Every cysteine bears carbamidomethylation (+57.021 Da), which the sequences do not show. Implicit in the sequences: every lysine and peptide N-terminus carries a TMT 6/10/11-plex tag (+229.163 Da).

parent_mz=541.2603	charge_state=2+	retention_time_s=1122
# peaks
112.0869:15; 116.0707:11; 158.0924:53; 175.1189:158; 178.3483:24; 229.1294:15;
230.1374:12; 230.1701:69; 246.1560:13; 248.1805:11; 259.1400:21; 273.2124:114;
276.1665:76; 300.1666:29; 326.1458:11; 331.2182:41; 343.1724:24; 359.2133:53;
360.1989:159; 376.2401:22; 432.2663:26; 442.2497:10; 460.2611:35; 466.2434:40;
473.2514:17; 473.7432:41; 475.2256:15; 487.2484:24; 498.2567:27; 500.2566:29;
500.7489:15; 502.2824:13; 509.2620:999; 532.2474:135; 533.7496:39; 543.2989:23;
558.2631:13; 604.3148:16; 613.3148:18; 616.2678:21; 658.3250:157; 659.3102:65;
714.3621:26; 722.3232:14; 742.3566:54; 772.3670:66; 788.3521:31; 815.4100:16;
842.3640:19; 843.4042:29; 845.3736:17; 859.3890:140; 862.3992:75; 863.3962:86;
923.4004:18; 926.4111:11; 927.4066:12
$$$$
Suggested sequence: ETM[Oxidation]DNAR
Estimated confidence: 0.99
Competing matches: none found
Elemental formula: C39[13C]4H73N12[15N]O17S; Monoisotopic mass: 1080.5073 Da; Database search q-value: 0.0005; Residues the ladder does not order: none
Fragment matches: 112.0869 is imm R-NH3 | 158.0924 is y(1)-NH3+ | 175.1189 is y(1)+ | 229.1294 is y(2)-NH3+ | 230.1701 is tag ion | 246.1560 is y(2)+ | 331.2182 is a(1)+ | 343.1724 is y(3)-NH3+ | 359.2133 is b(1)+ | 360.1989 is y(3)+ | 432.2663 is a(2)+ | 442.2497 is b(2)-H2O+ | 460.2611 is b(2)+ | 475.2256 is y(4)+ | 509.2620 is precursor-CH4SO++ | 543.2989 is b(3)-CH4SO+ | 558.2631 is y(5)-CH4SO+ | 658.3250 is b(4)-CH4SO+ | 659.3102 is y(6)-CH4SO+ | 722.3232 is b(4)+ | 772.3670 is b(5)-CH4SO+ | 843.4042 is b(6)-CH4SO+

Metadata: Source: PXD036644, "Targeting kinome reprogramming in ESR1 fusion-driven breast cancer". Species in the dataset: Homo sapiens and Mus musculus. Conditions of this sample: material: patient-derived xenograft tumor; clinical group: ER-positive breast cancer; fraction: 05. Digested with trypsin. Mass spectrometer: LTQ Orbitrap. Fragmentation method: HCD.